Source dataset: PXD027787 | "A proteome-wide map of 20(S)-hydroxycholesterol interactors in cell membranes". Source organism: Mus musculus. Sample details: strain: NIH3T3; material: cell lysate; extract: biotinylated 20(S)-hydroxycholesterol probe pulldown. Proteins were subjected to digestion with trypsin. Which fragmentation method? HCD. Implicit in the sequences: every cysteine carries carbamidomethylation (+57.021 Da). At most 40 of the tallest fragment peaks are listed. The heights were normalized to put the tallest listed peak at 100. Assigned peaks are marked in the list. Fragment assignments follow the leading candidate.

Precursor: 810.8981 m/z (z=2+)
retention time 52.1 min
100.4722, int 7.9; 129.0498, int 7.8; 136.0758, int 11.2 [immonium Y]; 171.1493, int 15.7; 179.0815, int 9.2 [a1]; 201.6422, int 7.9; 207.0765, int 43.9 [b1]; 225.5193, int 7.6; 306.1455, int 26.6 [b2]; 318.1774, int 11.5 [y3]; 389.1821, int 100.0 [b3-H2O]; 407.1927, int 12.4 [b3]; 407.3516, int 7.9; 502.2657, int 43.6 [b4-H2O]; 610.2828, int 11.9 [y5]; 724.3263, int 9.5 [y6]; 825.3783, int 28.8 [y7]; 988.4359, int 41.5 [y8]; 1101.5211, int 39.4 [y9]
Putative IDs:
1) [Carbamyl]-YVTLIYTNYENGK | highly likely, 90%
Elemental formula: C74H109N17O24
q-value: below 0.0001
Protein match: Glutathione S-transferase P 1 (Gstp1, P19157)
Protein positions: 104-116
Taxon: Mus musculus
Neutral mass: 1619.782 Da